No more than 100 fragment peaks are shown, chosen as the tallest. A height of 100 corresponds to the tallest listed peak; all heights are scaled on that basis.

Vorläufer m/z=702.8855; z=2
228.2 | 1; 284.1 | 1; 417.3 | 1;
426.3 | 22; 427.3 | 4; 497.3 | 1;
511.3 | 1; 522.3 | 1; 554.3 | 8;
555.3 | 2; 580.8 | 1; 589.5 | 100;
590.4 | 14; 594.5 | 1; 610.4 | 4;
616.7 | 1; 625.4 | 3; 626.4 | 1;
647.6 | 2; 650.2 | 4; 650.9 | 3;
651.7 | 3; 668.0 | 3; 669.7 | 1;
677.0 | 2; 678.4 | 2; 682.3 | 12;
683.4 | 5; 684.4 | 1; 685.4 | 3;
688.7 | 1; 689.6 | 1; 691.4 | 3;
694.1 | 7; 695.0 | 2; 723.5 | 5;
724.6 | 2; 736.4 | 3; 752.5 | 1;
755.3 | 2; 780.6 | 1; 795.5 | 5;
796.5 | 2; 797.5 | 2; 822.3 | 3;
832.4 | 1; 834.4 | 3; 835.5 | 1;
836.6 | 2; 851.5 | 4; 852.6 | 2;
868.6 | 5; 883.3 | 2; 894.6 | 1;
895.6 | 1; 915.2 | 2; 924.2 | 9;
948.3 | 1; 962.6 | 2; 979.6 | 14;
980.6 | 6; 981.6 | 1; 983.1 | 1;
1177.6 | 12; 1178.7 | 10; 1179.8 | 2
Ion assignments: 589.5 is y(12)²⁺, 426.3 is y(4), 979.6 is b(10), 682.3 is y(7), 1177.6 is y(12), 1178.7 is y(12) isotope, 554.3 is y(5), 694.1 is precursor-H2O²⁺, 980.6 is b(10) isotope, 723.5 is b(7), 683.4 is y(7) isotope, 795.5 is y(8), 851.5 is b(9), 427.3 is y(4) isotope, 610.4 is b(6), 625.4 is y(6), 555.3 is y(5) isotope, 796.5 is y(8) isotope, 852.6 is b(9) isotope, 724.6 is b(7) isotope, 626.4 is y(6) isotope
Call: (+57.02)-GLPGEVLGAQPGPR
Conf.: 0.75
Next best: none
Measured neutral mass: 1403.756 Da

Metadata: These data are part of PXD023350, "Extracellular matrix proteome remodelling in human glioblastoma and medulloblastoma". The biological source of the sample is Homo sapiens. The sample: material: brain tissue; extract: decellularized extracellular matrix. Proteolysis: trypsin. The peptide ions were fragmented by CID; the mass spectrometer was LTQ Orbitrap Velos. Fragment tolerance: 0.5 m/z.